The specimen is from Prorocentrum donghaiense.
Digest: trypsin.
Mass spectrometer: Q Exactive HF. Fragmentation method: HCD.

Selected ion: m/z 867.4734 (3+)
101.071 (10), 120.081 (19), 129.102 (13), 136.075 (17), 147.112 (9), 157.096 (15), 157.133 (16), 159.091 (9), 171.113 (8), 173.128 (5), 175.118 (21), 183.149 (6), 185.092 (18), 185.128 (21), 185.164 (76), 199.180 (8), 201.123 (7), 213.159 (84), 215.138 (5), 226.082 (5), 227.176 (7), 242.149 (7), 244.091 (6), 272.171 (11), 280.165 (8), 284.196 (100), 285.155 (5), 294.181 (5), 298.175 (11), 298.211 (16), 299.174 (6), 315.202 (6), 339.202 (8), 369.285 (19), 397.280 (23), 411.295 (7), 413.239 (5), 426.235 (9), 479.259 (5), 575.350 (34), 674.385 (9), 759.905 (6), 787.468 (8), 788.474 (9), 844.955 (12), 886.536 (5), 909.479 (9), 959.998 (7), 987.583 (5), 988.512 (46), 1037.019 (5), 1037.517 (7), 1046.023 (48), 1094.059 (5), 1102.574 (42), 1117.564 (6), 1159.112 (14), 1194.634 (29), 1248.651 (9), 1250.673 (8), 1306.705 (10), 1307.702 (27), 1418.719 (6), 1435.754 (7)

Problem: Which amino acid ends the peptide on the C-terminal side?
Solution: Arginine (R).

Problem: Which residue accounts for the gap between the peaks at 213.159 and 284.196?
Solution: The observed gap, 71.037, agrees with the residue mass of alanine (A), 71.037.

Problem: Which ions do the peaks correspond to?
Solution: 284.196 is b3, 213.159 is b2, 185.164 is a2, 1046.023 is y19++, 988.512 is y18++, 1102.574 is y20++, 575.350 is y5, 1194.634 is y22++, 397.280 is b4, 175.118 is y1, 185.128 is internal-AL, 369.285 is a4, 136.075 is immonium Y, 157.133 is internal-AL-CO, 298.211 is internal-ALL, 1159.112 is y21++, 844.955 is y15++, 1248.651 is y11, 909.479 is y16++, 199.180 is internal-LL-CO, 171.113 is internal-VA, 227.176 is internal-LL, 201.123 is internal-LS, 959.998 is y17++, 1037.517 is y19-NH3++, 759.905 is y13++, 413.239 is internal-ALLD, 1094.059 is y20-NH3++, 285.155 is internal-AVN, 1037.019 is y19-H2O++, 173.128 is internal-LS-CO

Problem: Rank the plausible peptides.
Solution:
  LVALLDGTEAVNRPYNLADLSSLR [99%]

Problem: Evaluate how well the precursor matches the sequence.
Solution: Theoretical m/z 867.4729; mass error +0.5 ppm.